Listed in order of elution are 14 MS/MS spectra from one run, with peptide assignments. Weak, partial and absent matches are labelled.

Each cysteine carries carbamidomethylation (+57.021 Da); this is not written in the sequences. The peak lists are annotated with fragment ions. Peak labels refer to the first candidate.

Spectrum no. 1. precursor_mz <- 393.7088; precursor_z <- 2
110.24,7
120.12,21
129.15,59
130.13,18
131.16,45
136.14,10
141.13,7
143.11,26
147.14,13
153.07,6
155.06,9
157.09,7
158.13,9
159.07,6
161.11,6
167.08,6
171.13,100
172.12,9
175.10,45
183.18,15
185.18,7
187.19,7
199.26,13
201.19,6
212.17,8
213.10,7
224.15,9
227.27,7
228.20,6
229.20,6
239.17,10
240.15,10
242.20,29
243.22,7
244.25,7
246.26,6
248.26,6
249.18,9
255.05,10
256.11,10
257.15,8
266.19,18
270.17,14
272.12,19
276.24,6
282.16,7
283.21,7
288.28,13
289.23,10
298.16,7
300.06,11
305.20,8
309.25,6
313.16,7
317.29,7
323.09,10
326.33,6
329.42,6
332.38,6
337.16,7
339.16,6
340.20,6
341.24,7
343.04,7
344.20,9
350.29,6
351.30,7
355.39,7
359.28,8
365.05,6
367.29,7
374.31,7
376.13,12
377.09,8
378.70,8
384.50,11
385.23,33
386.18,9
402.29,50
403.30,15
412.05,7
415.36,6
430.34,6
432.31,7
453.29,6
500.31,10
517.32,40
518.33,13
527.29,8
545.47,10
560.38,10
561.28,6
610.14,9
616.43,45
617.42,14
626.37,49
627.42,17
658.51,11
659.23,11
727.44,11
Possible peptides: unassigned

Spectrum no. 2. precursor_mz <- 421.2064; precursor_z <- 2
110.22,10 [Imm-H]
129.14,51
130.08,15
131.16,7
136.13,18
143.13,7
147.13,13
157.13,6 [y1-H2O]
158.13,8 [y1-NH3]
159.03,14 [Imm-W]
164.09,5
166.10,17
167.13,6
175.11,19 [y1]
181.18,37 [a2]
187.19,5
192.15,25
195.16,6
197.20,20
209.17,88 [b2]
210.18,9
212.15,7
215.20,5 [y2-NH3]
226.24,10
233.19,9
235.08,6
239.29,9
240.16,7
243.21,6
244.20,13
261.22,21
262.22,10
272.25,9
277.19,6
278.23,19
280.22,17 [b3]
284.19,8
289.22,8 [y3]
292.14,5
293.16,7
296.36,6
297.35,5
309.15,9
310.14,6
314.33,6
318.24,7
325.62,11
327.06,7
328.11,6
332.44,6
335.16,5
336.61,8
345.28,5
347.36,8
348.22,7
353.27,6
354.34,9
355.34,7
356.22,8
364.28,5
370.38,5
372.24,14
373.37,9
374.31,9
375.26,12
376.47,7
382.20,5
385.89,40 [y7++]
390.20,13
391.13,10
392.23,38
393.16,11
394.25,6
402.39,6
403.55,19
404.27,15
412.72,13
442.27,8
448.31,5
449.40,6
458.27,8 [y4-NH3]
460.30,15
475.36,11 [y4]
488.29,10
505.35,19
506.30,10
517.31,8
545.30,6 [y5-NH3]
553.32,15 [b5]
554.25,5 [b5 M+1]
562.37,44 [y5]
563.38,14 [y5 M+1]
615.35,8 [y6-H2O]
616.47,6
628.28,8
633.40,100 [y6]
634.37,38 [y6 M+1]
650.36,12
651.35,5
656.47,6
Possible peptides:
1) AHASWGGR 0.90
Theoretical neutral mass: 840.3991 Da
Error: -1.0 ppm
Stretches of unproven order: none

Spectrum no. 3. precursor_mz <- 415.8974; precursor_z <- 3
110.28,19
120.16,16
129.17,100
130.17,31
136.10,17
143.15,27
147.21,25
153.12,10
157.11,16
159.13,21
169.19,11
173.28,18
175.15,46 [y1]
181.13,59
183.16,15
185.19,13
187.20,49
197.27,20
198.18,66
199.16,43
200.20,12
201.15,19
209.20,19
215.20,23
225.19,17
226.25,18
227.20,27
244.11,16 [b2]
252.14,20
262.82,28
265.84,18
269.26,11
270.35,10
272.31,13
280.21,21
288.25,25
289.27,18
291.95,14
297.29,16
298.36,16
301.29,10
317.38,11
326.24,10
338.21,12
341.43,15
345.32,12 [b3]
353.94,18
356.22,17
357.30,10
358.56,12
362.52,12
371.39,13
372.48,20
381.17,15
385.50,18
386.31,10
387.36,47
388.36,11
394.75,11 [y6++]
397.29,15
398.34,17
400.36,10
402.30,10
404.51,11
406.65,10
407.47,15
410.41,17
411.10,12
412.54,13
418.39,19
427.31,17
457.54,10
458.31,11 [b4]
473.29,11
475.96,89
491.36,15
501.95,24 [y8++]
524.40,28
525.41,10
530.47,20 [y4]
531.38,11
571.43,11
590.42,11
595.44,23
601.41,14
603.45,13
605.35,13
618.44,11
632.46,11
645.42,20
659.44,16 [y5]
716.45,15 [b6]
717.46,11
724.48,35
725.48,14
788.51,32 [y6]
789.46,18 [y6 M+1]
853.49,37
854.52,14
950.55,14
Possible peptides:
1) DKTIEELKNR 0.90
Theoretical neutral mass: 1244.6725 Da
Error: -1.7 ppm
Stretches of unproven order: D1-K2, L7-N9

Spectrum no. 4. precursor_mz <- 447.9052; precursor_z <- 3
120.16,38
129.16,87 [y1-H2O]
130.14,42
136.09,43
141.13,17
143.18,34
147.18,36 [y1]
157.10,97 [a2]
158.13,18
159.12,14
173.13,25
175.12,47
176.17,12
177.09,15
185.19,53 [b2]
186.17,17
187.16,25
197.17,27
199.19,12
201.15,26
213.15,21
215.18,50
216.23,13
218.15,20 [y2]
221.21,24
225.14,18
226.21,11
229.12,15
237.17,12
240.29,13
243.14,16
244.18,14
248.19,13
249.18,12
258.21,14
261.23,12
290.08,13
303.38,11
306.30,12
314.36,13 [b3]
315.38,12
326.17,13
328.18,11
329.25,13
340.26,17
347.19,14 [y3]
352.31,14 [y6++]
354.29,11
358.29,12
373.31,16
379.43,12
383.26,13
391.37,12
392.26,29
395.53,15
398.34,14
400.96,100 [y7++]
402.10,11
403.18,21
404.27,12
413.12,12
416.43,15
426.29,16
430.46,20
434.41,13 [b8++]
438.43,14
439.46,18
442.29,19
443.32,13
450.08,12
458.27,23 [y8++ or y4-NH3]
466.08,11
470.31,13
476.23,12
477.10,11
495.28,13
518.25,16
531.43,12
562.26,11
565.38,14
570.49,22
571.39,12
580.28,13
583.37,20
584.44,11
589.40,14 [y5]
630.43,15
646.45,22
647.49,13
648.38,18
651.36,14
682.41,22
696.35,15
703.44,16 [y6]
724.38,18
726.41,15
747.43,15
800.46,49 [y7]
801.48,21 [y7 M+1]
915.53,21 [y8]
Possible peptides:
1) ALEIDPNNKEAK 0.99
Theoretical neutral mass: 1340.6936 Da
Error: +0.1 ppm
Stretches of unproven order: A1-L2

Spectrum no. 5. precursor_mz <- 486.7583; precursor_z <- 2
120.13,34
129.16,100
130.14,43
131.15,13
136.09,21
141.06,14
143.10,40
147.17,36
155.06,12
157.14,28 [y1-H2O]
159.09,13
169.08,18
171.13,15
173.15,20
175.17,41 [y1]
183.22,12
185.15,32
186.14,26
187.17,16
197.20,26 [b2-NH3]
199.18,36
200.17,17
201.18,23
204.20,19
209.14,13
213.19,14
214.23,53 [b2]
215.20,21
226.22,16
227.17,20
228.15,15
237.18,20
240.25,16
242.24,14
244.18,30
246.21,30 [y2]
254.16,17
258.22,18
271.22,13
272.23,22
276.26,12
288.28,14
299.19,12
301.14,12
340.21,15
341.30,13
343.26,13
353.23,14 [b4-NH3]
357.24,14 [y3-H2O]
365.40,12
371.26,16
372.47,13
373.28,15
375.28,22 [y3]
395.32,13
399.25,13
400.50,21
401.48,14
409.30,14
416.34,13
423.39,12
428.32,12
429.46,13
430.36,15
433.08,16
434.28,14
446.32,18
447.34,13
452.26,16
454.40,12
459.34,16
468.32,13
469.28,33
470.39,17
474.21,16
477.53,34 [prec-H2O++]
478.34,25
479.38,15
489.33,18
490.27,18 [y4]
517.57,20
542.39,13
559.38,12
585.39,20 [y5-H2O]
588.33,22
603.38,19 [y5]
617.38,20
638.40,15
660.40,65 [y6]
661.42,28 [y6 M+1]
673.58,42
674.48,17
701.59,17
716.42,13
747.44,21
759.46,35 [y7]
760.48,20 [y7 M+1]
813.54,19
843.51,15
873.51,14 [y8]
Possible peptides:
1) VNVGIDEAR 0.99
Theoretical neutral mass: 971.5036 Da
Error: -1.6 ppm
Stretches of unproven order: none

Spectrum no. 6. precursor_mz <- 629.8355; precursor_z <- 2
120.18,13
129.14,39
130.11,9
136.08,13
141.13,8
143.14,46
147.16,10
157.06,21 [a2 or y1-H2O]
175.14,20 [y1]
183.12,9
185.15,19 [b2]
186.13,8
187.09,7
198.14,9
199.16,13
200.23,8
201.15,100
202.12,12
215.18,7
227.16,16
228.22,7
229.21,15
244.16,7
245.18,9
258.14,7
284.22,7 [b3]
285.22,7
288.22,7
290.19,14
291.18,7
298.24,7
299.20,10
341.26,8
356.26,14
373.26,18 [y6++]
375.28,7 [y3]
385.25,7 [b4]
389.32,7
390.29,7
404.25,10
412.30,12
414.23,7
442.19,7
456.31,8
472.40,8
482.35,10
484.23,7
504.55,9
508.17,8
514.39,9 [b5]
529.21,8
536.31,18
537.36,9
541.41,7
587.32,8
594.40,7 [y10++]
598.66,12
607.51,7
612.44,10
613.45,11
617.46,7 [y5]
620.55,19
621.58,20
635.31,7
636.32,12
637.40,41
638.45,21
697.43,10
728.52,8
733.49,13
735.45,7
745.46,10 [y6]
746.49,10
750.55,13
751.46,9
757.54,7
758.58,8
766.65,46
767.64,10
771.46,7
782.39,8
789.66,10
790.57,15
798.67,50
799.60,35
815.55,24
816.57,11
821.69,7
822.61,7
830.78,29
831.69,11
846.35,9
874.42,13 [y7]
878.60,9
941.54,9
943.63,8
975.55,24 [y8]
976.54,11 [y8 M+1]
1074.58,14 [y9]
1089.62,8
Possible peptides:
1) AIVTEQLEAER 0.90
Theoretical neutral mass: 1257.6565 Da
Error: -0.0 ppm
Stretches of unproven order: L7-E8, A9-E10

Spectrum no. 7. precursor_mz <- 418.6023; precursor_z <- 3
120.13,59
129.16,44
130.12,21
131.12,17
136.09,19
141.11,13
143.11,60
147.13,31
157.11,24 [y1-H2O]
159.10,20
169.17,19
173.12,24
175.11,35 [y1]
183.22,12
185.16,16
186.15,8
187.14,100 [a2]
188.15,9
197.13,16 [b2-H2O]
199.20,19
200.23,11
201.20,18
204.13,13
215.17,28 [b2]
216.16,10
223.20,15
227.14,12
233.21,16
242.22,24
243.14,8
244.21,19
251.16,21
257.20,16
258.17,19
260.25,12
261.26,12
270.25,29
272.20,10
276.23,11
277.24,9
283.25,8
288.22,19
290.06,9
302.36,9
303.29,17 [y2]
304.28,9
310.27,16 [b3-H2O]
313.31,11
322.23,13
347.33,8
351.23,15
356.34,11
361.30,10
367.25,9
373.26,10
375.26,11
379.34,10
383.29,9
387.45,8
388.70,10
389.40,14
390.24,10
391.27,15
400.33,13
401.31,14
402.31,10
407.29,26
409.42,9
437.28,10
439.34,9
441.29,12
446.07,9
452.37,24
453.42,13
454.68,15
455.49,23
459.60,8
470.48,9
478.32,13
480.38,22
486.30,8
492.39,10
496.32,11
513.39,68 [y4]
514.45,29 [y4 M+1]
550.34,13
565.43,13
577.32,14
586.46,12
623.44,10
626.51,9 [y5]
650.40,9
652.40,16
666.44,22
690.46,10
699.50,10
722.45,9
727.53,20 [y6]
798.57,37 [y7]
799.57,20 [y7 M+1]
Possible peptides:
1) TLLQATIPIKR 0.95
Theoretical neutral mass: 1252.7867 Da
Error: -1.3 ppm
Stretches of unproven order: T1-L2, L3-Q4, P8-I9

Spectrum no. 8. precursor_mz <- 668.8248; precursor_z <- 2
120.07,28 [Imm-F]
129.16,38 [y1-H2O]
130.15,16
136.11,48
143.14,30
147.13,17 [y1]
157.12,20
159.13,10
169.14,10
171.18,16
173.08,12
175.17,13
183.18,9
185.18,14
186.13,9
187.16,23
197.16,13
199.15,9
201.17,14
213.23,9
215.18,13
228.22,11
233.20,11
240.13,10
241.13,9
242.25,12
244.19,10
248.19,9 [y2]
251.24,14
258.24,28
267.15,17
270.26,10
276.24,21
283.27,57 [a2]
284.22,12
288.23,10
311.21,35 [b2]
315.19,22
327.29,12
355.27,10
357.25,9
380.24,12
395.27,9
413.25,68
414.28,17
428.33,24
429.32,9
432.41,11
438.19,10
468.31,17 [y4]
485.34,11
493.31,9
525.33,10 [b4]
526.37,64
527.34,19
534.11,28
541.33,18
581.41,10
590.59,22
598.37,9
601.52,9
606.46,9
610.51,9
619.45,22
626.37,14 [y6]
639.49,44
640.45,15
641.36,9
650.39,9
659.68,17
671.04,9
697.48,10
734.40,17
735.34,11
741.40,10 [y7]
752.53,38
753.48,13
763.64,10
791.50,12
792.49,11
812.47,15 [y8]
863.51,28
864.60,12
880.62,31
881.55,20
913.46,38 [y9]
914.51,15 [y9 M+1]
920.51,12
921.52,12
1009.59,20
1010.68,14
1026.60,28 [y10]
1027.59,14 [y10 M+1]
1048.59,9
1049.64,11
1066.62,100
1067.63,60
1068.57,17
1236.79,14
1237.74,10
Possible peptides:
1) YFITADSAGYTK 0.98
Theoretical neutral mass: 1335.6347 Da
Error: +0.3 ppm
Stretches of unproven order: Y1-F2, S7-A8, G9-Y10

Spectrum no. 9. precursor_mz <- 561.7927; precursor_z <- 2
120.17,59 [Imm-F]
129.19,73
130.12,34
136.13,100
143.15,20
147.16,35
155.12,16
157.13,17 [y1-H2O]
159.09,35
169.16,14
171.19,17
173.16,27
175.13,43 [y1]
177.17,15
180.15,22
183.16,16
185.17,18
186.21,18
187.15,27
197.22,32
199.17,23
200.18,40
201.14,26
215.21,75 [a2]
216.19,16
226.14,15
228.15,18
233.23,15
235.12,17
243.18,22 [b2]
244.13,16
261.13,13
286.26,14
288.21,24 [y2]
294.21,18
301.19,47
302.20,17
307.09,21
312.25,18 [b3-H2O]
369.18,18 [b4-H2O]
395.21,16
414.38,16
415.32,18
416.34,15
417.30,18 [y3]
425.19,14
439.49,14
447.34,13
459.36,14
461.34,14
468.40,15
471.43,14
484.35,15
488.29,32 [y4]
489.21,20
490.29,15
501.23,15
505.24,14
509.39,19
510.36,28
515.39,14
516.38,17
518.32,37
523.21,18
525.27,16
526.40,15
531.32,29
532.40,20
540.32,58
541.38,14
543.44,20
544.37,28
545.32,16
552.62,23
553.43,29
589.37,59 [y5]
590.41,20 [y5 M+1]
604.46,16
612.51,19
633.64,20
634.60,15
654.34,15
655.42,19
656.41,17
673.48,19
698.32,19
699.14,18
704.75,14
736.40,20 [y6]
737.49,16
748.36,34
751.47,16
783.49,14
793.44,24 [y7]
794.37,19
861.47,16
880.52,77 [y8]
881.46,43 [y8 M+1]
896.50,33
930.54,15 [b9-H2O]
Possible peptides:
1) EISGFTAEIR 0.99
Theoretical neutral mass: 1121.5717 Da
Error: -0.7 ppm
Stretches of unproven order: E1-I2

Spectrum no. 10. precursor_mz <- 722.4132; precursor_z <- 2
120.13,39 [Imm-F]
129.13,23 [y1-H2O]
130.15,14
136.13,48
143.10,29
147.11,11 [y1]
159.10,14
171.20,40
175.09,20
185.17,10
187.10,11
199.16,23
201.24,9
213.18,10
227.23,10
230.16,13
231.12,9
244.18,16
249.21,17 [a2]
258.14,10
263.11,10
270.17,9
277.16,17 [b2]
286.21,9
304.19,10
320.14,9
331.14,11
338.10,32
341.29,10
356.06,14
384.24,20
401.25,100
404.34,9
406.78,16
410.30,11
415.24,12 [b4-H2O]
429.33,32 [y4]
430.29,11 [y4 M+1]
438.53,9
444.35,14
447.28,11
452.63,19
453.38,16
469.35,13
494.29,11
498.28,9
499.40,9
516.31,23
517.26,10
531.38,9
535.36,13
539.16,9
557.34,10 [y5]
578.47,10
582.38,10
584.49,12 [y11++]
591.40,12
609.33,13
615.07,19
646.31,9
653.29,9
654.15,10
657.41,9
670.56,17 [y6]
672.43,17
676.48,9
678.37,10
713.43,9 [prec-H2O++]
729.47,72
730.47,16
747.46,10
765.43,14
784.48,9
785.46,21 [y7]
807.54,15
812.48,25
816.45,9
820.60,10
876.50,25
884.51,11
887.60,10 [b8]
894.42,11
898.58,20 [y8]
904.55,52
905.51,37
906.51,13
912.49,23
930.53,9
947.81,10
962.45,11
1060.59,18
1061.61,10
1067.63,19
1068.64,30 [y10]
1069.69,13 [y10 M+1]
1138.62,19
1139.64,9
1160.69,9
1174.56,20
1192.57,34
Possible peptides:
1) EFVGLLDLKPGQK 0.90
Theoretical neutral mass: 1442.8133 Da
Error: -1.0 ppm
Stretches of unproven order: E1-F2, G4-L5, P10-Q12

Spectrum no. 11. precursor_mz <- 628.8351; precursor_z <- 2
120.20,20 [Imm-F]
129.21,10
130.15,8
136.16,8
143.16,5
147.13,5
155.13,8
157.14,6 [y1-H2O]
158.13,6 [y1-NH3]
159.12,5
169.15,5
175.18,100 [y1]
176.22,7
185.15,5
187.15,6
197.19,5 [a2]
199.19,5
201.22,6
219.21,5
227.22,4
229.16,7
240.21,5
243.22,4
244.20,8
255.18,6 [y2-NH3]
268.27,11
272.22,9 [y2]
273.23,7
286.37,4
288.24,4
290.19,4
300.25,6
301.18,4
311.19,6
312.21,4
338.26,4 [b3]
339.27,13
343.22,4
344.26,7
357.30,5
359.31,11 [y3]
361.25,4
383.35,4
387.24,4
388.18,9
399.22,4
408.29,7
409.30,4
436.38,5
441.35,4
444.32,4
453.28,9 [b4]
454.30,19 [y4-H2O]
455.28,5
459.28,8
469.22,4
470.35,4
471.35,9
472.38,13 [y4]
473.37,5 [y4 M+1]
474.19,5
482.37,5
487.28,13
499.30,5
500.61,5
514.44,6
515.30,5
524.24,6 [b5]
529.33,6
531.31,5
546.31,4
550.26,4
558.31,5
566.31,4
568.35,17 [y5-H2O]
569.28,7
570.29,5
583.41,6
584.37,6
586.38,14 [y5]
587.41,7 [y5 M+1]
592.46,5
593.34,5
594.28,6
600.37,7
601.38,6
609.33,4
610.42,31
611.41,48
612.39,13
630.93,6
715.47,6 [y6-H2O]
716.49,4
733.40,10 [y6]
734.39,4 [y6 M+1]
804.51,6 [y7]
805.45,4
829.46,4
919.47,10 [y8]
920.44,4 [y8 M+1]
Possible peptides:
1) [-17.0265]-QIIDAFNISPR 0.98
Theoretical neutral mass: 1255.6561 Da
Error: -0.3 ppm
Stretches of unproven order: Q1-I3

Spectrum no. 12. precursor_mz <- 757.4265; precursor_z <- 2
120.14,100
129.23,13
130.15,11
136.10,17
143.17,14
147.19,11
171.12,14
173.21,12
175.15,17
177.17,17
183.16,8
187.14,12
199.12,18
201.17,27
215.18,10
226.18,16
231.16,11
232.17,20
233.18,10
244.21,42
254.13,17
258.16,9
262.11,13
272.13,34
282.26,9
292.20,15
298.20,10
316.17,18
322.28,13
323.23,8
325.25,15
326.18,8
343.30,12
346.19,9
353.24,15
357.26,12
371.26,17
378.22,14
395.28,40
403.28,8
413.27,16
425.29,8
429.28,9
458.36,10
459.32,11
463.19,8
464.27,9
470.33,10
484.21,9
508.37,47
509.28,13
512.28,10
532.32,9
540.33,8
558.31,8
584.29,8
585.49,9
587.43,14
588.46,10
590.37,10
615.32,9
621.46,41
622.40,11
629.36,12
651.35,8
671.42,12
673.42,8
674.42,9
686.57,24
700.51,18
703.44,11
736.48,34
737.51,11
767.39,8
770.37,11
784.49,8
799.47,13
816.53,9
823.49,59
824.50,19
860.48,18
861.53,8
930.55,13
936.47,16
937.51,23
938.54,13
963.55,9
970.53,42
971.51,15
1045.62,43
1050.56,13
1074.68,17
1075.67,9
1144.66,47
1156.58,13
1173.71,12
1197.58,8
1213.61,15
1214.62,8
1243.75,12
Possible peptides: no confident match

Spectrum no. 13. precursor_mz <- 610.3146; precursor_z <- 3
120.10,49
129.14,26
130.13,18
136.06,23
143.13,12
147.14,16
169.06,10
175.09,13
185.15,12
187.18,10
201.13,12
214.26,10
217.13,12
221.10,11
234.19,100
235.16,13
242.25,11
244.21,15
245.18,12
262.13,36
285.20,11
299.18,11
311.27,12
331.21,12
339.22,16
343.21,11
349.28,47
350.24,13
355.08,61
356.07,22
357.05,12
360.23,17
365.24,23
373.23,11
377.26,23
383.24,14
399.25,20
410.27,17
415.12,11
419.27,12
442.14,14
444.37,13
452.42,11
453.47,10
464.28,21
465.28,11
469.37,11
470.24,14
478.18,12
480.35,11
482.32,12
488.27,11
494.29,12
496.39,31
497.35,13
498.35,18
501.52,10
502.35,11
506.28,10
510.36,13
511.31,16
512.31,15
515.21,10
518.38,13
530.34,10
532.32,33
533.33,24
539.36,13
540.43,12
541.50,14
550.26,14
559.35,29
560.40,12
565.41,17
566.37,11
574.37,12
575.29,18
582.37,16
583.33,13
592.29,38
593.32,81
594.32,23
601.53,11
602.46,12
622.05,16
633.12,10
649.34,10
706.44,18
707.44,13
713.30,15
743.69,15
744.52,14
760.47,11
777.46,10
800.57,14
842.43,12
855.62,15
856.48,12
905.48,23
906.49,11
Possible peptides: no confident match

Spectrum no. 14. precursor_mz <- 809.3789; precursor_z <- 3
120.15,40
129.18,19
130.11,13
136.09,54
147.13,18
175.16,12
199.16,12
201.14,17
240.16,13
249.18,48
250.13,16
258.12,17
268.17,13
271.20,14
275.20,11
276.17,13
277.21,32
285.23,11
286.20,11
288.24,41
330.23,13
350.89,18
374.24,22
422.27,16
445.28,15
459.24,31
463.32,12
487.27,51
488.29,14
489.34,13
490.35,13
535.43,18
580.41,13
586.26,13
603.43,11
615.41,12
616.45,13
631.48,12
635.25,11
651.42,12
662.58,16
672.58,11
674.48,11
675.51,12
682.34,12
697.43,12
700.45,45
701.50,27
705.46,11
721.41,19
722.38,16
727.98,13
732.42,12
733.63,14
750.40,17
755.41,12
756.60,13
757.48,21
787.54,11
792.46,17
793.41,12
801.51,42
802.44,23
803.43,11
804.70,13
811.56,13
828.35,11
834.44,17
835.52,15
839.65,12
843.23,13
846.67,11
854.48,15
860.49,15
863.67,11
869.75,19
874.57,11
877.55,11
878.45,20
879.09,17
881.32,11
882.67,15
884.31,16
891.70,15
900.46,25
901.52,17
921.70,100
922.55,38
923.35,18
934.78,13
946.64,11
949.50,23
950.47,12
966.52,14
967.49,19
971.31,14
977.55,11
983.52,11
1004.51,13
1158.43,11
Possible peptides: unknown

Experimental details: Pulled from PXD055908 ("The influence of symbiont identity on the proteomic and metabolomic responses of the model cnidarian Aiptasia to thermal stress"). Source species: Exaiptasia diaphana. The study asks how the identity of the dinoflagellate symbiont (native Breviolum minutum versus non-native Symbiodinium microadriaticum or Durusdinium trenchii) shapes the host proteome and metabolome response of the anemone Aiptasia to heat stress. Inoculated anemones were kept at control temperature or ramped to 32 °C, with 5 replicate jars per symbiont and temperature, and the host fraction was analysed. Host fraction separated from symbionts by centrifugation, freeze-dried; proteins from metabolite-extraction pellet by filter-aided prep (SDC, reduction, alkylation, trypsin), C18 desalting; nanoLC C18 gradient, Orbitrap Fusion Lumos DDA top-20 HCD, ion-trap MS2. Recorded for this sample: material: host tissue fraction (symbionts removed). Cleavage enzyme: trypsin. How were the spectra acquired? On Orbitrap Fusion Lumos, using HCD. Low-resolution MS/MS; allow 0.5 m/z on fragment masses.